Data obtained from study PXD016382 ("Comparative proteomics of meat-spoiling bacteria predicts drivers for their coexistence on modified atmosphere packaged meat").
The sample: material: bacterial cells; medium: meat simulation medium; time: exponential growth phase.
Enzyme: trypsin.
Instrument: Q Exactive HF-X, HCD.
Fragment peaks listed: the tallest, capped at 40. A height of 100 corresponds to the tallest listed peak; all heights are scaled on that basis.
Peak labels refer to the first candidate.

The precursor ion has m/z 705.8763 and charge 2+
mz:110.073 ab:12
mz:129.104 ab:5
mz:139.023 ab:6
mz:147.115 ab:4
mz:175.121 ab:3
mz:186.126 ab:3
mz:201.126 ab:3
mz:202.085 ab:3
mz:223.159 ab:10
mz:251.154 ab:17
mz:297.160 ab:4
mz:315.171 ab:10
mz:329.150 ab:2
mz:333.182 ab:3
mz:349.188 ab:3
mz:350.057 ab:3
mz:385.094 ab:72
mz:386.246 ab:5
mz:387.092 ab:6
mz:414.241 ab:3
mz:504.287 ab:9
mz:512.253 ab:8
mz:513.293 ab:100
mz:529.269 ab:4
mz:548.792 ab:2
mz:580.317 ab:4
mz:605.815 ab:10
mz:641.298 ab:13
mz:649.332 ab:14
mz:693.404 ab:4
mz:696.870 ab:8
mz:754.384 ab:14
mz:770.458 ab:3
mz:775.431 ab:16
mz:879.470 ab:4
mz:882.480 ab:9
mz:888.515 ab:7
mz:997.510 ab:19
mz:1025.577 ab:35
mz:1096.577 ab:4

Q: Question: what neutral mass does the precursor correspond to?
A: Neutral mass: 1409.738 Da; formula: (m/z − 1.00728) × 2.

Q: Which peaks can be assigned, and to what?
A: y1 (175.121); y3 (349.188); y4 (512.253); y5 (641.298); y6 (754.384); y7 (882.480); y8 (997.510); y9 (1096.577); y9 2+ (548.792); y10 2+ (605.815); y11 2+ (649.332); b2 (201.126); b3 (315.171); b4 (414.241); b5 (529.269); b7 (770.458); b3-H2O (297.160); a4 (386.246); precursor-H2O 2+ (696.870); int. NVD (329.150)

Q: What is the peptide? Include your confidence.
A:
1. LSNVDKIEYSSR: 0.99

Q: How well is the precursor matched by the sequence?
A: The error is +16.3 ppm relative to the theoretical m/z of 705.8648.